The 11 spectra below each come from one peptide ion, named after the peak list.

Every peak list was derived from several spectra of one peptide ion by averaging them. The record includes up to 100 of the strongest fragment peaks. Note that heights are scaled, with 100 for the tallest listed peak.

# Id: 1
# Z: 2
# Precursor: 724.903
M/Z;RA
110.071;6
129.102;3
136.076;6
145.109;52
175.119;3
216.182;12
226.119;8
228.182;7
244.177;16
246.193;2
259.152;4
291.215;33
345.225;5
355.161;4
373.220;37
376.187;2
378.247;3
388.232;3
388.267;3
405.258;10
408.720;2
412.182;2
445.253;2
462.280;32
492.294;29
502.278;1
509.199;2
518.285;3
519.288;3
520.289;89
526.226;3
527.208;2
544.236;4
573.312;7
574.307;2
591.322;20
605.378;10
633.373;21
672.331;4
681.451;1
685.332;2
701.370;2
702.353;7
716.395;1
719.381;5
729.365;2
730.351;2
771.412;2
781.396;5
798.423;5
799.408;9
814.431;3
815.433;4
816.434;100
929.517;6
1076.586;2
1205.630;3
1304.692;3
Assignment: (itraq4)-VEFIPQEGNK(itraq4) (almost certain)
Peak assignments: 291.22 y1, 405.26 y2, 462.28 y3, 591.32 y4, 719.38 y5, 816.43 y6, 408.72 y6++, 929.52 y7, 1076.59 y8, 1205.63 y9, 244.18 b1, 373.22 b2, 520.29 b3, 633.37 b4, 388.23 y2-NH3, 445.25 y3-NH3, 573.31 y4-H2O, 701.37 y5-H2O, 702.35 y5-NH3, 798.42 y6-H2O, 799.41 y6-NH3, 502.28 b3-H2O, 216.18 a1, 345.23 a2, 492.29 a3, 605.38 a4, 716.40 parent-NH3++, 226.12 internal PQ, 355.16 internal PQE, 412.18 internal PQEG, 526.23 internal PQEGN, 145.11 cleaved tag, 574.31 y4-H2O isotope

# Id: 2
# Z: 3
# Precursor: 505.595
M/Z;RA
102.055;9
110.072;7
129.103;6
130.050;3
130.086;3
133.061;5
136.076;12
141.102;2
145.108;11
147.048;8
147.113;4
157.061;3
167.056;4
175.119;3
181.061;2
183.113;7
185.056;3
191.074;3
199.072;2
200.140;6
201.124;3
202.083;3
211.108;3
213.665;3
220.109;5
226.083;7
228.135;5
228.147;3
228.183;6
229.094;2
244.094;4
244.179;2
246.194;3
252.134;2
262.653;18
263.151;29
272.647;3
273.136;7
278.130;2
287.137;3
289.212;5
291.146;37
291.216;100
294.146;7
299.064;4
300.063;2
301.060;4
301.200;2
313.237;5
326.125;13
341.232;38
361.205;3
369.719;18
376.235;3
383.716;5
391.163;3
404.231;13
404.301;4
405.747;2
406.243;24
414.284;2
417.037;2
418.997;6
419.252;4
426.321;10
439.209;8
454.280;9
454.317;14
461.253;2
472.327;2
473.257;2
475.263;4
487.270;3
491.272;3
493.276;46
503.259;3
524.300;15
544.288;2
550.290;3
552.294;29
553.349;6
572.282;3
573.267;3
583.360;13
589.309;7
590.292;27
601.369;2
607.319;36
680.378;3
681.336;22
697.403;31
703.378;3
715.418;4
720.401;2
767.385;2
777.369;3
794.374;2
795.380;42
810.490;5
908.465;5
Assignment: (itraq4)-T(ph)LIENLNSDK(itraq4) (almost certain)
Peak assignments: 291.22 y1, 406.24 y2, 493.28 y3, 607.32 y4, 720.40 y5, 326.13 b1, 439.21 b2, 552.29 b3, 681.34 b4, 795.38 b5, 908.47 b6, 475.26 y3-H2O, 589.31 y4-H2O, 590.29 y4-NH3, 703.38 y5-NH3, 341.23 b2-H3PO4, 454.32 b3-H3PO4, 583.36 b4-H3PO4, 697.40 b5-H3PO4, 777.37 b5-H2O, 810.49 b6-H3PO4, 524.30 a3, 767.39 a5, 200.14 internal NL-CO, 202.08 internal NS, 226.08 internal EN-H2O, 228.14 internal NL, 244.09 internal EN, 102.06 immonium E, 145.11 cleaved tag

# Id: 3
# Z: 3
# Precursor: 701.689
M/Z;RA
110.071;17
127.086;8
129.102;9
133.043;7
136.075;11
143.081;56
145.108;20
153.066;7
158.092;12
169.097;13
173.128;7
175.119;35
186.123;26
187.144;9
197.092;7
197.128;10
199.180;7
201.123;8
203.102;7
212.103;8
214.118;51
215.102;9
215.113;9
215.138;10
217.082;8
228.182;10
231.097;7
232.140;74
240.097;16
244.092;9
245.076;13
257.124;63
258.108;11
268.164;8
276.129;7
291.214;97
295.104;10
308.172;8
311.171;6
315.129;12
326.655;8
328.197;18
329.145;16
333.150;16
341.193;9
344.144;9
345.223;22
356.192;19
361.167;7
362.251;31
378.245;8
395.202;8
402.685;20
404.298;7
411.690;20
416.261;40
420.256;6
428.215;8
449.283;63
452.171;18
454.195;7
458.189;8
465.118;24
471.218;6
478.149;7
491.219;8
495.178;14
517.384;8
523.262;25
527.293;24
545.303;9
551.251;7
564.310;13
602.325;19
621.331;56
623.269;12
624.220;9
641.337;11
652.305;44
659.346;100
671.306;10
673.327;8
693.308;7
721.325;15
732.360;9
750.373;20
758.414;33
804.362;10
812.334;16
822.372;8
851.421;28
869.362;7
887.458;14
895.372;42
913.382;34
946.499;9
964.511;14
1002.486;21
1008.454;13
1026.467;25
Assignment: (itraq4)-YSQEC(cam)TLILTEGDSAK(itraq4) (almost certain)
Peak assignments: 291.21 y1, 362.25 y2, 449.28 y3, 564.31 y4, 621.33 y5, 311.17 y5++, 750.37 y6, 851.42 y7, 964.51 y8, 308.17 b1, 395.20 b2, 523.26 b3, 652.31 b4, 812.33 b5, 913.38 b6, 1026.47 b7, 345.22 y2-NH3, 732.36 y6-H2O, 946.50 y8-H2O, 895.37 b6-H2O, 1008.45 b7-H2O, 133.04 immonium C(cam), 136.08 immonium Y, 145.11 cleaved tag

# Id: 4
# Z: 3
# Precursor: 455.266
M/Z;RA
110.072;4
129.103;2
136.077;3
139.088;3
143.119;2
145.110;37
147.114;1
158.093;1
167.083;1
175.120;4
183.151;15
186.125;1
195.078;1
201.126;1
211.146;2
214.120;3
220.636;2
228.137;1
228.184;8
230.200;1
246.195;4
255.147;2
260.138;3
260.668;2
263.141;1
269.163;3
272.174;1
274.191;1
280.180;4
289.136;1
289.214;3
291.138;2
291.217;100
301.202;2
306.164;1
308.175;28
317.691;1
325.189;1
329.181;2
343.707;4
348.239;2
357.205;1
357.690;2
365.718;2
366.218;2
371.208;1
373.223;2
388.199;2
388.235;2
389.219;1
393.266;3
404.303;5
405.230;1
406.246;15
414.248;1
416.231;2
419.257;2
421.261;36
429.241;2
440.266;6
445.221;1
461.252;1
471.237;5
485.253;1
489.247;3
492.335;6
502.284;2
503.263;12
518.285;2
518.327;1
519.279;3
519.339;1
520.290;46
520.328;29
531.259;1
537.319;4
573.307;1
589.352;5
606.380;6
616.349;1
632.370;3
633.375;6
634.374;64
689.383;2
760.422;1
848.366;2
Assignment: (itraq4)-YLVNPLNDK(itraq4) (almost certain)
Peak assignments: 291.22 y1, 406.25 y2, 520.29 y3, 633.38 y4, 365.72 y5++, 308.18 b1, 421.26 b2, 520.33 b3, 634.37 b4, 274.19 y1-NH3, 388.24 y2-H2O, 389.22 y2-NH3, 502.28 y3-H2O, 503.26 y3-NH3, 357.21 y5-NH3++, 280.18 a1, 393.27 a2, 492.34 a3, 606.38 a4, 183.15 internal PL-CO, 186.13 internal VN-CO, 211.15 internal PL, 214.12 internal VN, 228.14 internal LN, 325.19 internal NPL, 136.08 immonium Y, 145.11 cleaved tag

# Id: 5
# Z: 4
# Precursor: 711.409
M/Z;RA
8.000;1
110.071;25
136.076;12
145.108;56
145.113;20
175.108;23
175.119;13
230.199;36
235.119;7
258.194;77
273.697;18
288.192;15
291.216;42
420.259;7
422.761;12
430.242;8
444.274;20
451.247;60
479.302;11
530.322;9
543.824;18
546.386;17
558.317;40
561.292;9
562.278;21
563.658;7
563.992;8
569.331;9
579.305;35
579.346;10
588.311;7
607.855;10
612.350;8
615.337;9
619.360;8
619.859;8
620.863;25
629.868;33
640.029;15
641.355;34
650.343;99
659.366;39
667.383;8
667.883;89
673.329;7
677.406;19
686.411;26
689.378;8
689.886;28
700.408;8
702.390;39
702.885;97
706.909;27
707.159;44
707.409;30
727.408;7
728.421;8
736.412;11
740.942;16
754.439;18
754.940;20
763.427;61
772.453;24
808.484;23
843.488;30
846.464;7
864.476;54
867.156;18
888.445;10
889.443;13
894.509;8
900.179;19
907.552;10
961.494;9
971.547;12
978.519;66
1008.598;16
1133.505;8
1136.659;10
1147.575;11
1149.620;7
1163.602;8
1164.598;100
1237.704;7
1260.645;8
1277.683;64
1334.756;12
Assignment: (itraq4)-VGEAAK(itraq4)LEATLHPTQTVFDVK(itraq4)R (almost certain)
Peak assignments: 175.12 y1, 546.39 y3, 273.70 y3++, 808.48 y5, 907.55 y6, 1008.60 y7, 1136.66 y8, 1237.70 y9, 619.36 y9++, 1334.76 y10, 667.88 y10++, 736.41 y11++, 843.49 y13++, 867.16 y21+++, 430.24 b3, 422.76 b6++, 479.30 b7++, 543.82 b8++, 579.35 b9++, 629.87 b10++, 686.41 b11++, 754.94 b12++, 612.35 b15+++, 659.37 y10-NH3++, 727.41 y11-H2O++, 620.86 b10-H2O++, 677.41 b11-H2O++, 706.91 parent-H2O++++, 707.16 parent-NH3++++, 110.07 immonium H, 145.11 cleaved tag, 619.86 y9++ isotope, 707.41 parent-NH3++++ isotope

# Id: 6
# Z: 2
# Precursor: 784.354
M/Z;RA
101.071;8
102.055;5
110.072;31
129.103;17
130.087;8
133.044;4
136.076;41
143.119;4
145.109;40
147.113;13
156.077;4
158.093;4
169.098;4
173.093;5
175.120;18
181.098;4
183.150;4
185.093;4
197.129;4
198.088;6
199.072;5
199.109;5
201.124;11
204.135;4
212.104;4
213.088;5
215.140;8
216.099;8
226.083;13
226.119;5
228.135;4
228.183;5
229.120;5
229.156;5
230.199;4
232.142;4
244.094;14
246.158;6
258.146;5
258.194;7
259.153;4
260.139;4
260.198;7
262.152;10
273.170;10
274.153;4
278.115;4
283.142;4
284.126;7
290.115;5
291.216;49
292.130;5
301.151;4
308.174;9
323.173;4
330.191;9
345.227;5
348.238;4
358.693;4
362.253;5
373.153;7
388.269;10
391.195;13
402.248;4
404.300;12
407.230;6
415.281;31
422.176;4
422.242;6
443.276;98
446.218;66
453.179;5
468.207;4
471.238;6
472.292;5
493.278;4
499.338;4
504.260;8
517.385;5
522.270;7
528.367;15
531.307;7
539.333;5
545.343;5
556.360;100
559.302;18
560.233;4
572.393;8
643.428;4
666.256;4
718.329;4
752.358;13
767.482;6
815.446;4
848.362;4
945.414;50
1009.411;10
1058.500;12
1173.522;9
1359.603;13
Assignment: (itraq4)-WDIPM(ox)VC(cam)DESR (highly likely)
Peak assignments: 175.12 y1, 262.15 y2, 391.20 y3, 666.26 y5, 1009.41 y8, 446.22 b2, 559.30 b3, 158.09 y1-NH3, 848.36 y7-CH4SO, 945.41 y8-CH4SO, 1058.50 y9-CH4SO, 1173.52 y10-CH4SO, 531.31 a3, 752.36 parent-CH4SO++, 102.06 immonium E, 133.04 immonium C(cam), 145.11 cleaved tag

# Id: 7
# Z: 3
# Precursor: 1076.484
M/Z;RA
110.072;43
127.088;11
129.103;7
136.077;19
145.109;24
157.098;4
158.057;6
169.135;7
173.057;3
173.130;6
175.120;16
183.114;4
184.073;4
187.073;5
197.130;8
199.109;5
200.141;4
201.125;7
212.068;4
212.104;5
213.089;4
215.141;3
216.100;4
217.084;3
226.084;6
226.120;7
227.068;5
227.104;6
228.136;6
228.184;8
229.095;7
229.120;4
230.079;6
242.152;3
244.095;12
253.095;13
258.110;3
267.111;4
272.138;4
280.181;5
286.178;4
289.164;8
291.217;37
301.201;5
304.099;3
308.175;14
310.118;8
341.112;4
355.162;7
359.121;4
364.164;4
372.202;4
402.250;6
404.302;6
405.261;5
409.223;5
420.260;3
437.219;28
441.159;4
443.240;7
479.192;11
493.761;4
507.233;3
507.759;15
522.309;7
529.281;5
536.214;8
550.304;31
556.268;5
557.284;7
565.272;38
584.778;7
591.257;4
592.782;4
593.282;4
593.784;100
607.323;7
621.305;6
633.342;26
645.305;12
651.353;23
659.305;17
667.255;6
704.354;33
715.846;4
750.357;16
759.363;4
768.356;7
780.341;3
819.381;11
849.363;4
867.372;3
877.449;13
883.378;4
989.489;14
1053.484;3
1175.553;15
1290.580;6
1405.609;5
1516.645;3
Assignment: (itraq4)-YELTPEHDGMLSIQDDGEGLDFNAM(ox)NR (almost certain)
Peak assignments: 175.12 y1, 289.16 y2, 507.23 y4, 768.36 y6, 883.38 y7, 1053.48 y9, 308.18 b1, 437.22 b2, 550.30 b3, 651.35 b4, 877.45 b6, 507.76 b7++, 565.27 b8++, 593.78 b9++, 659.31 b10++, 715.85 b11++, 759.36 b12++, 272.14 y2-NH3, 372.20 y3-CH4SO, 443.24 y4-CH4SO, 557.28 y5-CH4SO, 704.35 y6-CH4SO, 819.38 y7-CH4SO, 989.49 y9-CH4SO, 1175.55 y11-CH4SO, 1290.58 y12-CH4SO, 1405.61 y13-CH4SO, 633.34 b4-H2O, 556.27 b8-H2O++, 584.78 b9-H2O++, 750.36 b12-H2O++, 280.18 a1, 409.22 a2, 522.31 a3, 173.06 internal DG, 173.13 internal LS-CO, 183.11 internal LS-H2O, 187.07 internal GE, 197.13 internal LT-H2O, 199.11 internal TP, 201.13 internal LS, 215.14 internal LT, 216.10 internal QD-CO, 227.10 internal PE, 229.12 internal LD, 242.15 internal IQ, 244.10 internal QD, 253.10 internal HD, 267.11 internal EH, 304.10 internal DGM, 310.12 internal HDG, 359.12 internal QDD, 364.16 internal PEH, 441.16 internal HDGM, 479.19 internal PEHD, 536.21 internal PEHDG, 667.26 internal PEHDGM, 110.07 immonium H, 136.08 immonium Y, 145.11 cleaved tag

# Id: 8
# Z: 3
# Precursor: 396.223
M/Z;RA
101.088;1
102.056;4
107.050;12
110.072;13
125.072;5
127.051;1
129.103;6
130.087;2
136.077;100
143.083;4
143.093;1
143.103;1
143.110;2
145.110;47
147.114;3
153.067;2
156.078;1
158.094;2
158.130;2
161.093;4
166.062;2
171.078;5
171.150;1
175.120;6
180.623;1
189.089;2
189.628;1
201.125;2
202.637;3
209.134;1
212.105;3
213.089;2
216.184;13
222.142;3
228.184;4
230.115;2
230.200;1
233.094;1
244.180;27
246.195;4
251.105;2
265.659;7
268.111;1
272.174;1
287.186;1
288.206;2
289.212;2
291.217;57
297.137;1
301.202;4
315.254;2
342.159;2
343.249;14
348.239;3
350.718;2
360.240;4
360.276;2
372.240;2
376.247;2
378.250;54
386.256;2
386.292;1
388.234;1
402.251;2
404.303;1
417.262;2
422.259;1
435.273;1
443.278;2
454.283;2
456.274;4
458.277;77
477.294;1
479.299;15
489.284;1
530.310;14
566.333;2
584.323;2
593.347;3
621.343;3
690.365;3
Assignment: (itraq4)-VVDYSTSK(itraq4) (almost certain)
Peak assignments: 291.22 y1, 378.25 y2, 189.63 y2++, 479.30 y3, 566.33 y4, 244.18 b1, 343.25 b2, 458.28 b3, 621.34 b4, 360.24 y2-H2O, 180.62 y2-H2O++, 690.37 b5-H2O, 216.18 a1, 315.25 a2, 593.35 a4, 161.09 internal ST-CO, 171.08 internal ST-H2O, 189.09 internal ST, 233.09 internal YS-H2O, 251.11 internal YS, 136.08 immonium Y, 145.11 cleaved tag

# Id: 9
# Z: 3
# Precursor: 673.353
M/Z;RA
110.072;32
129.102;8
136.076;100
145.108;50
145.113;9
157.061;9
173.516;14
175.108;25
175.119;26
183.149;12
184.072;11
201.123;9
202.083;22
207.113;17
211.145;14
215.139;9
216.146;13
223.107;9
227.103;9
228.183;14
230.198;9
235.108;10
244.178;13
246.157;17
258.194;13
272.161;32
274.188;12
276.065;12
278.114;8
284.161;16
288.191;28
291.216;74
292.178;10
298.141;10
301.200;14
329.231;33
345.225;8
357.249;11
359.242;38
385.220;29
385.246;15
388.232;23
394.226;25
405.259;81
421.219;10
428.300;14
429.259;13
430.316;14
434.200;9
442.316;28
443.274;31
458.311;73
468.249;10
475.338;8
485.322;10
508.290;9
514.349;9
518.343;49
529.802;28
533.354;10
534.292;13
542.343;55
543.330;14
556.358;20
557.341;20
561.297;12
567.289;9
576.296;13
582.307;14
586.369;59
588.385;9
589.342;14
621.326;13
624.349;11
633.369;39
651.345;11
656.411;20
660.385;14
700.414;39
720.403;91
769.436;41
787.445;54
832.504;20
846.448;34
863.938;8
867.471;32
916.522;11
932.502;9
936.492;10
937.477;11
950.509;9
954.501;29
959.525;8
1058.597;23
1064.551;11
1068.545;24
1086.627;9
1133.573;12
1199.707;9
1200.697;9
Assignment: (itraq4)-TIVQNSYNSFSDINK(itraq4) (almost certain)
Peak assignments: 291.22 y1, 405.26 y2, 518.34 y3, 633.37 y4, 720.40 y5, 867.47 y6, 954.50 y7, 1068.55 y8, 246.16 b1, 359.24 b2, 458.31 b3, 586.37 b4, 700.41 b5, 787.45 b6, 950.51 b7, 1064.55 b8, 274.19 y1-NH3, 388.23 y2-NH3, 936.49 y7-H2O, 937.48 y7-NH3, 769.44 b6-H2O, 932.50 b7-H2O, 1133.57 b9-H2O, 430.32 a3, 184.07 internal NS-H2O, 202.08 internal NS, 207.11 internal SF-CO, 235.11 internal SF, 278.11 internal YN, 136.08 immonium Y, 145.11 cleaved tag

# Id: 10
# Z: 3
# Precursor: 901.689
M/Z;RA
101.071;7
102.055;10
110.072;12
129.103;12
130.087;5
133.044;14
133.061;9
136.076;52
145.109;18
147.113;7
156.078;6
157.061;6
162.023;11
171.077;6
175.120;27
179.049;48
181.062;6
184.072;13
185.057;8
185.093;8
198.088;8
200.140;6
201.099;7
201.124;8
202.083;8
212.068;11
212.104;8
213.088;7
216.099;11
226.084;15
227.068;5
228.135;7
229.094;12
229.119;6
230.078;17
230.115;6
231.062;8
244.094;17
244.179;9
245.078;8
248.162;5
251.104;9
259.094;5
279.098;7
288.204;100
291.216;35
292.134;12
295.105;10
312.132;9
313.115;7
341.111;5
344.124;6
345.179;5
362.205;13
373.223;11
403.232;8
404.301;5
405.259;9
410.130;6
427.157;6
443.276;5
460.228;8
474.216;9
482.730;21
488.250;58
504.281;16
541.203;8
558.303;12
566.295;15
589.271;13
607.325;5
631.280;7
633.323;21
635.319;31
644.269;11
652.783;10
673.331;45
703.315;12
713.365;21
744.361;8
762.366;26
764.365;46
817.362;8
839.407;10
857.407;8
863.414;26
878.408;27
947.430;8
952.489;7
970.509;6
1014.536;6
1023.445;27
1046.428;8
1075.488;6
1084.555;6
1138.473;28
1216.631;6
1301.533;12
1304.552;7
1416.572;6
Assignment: (itraq4)-VEDFENS(ph)QNDYDC(cam)TEETDIR (almost certain)
Peak assignments: 175.12 y1, 288.20 y2, 403.23 y3, 504.28 y4, 633.32 y5, 762.37 y6, 863.41 y7, 1023.45 y8, 1138.47 y9, 1301.53 y10, 1416.57 y11, 244.18 b1, 373.22 b2, 488.25 b3, 635.32 b4, 764.37 b5, 878.41 b6, 744.36 y6-H2O, 947.43 b7-H3PO4, 1075.49 b8-H3PO4, 1304.55 b10-H3PO4, 607.33 a4, 201.12 internal DI-CO, 202.08 internal ND-CO, 216.10 internal EN-CO, 226.08 internal EN-H2O, 227.07 internal ED-H2O, 229.12 internal DI, 230.08 internal ND, 244.09 internal EN, 245.08 internal ED, 251.10 internal DY-CO, 259.09 internal EE, 279.10 internal DY, 101.07 immonium Q, 102.06 immonium E, 133.04 immonium C(cam), 136.08 immonium Y, 145.11 cleaved tag

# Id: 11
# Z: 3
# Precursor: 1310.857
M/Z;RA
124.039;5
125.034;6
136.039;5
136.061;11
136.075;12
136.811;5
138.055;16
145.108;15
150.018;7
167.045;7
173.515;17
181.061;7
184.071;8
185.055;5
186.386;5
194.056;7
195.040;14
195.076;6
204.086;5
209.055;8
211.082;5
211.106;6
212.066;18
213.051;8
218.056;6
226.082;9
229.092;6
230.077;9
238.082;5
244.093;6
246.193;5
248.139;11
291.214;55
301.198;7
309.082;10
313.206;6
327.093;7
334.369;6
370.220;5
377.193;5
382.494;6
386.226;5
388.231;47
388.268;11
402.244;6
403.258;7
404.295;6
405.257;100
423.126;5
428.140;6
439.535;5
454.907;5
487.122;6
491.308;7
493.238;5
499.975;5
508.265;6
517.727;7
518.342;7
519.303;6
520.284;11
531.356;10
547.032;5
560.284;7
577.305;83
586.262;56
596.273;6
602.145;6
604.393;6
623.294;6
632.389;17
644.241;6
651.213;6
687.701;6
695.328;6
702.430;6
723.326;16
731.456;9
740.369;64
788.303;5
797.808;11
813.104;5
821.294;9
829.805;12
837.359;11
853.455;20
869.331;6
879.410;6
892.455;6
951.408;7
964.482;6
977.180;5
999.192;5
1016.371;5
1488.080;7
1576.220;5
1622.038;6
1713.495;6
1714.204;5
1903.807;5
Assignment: (itraq4)-YYDHNNM(ox)C(cam)GDNNIC(cam)DDNNIC(cam)GDNEIYGDNK(itraq4) (highly likely)
Peak assignments: 291.21 y1, 405.26 y2, 520.28 y3, 577.31 y4, 740.37 y5, 853.46 y6, 586.26 b3, 723.33 b4, 837.36 b5, 951.41 b6, 829.81 b12++, 388.23 y2-NH3, 560.28 y4-NH3, 964.48 y7-H2O, 821.29 b12-NH3++, 695.33 a4, 218.06 internal C(cam)G, 226.08 internal NE-H2O, 229.09 internal NN, 230.08 internal DN, 244.09 internal NE, 136.08 immonium Y, 145.11 cleaved tag

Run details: Sample organism: Plasmodium falciparum. Fragmented using HCD.